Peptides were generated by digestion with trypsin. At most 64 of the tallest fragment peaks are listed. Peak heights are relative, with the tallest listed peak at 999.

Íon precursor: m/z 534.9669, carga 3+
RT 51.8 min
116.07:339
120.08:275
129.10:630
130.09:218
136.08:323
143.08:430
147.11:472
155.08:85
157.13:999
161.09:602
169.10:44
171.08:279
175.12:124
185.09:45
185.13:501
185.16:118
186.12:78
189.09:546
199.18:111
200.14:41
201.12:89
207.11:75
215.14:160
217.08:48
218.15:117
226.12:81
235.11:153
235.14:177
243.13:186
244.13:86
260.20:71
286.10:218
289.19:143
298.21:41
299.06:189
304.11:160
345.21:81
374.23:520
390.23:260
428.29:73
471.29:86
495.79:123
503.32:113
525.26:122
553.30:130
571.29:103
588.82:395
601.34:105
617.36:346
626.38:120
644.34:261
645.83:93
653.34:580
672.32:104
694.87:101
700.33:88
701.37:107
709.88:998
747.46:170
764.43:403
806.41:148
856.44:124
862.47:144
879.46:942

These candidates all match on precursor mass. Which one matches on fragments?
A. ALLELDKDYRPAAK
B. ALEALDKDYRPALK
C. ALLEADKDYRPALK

Candidate C, ALLEADKDYRPALK.

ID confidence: 99%
Peak labels:
* 129.10 = y1-H2O
* 130.09 = y1-NH3
* 136.08 = Imm-Y
* 147.11 = y1
* 157.13 = a2
* 169.10 = PA internal
* 185.13 = b2
* 215.14 = LE-CO internal
* 243.13 = LE internal
* 244.13 = DK internal
* 260.20 = y2
* 298.21 = b3
* 374.23 = y6 2+
* 428.29 = y4
* 495.79 = y8 2+
* 553.30 = y9 2+
* 588.82 = y10 2+
* 644.34 = y11-H2O 2+
* 653.34 = y11 2+
* 701.37 = y12-NH3 2+
* 709.88 = y12 2+
* 747.46 = y6
* 856.44 = b8
* 862.47 = y7
Apparently also in the isolation window: STDFNLTAAK (2+, m/z 534.27): b2 189.09, y2 218.15, y3 289.19, b3 304.11, y4 390.23, y5 503.32, y6 617.36, y7 764.43, y8 879.46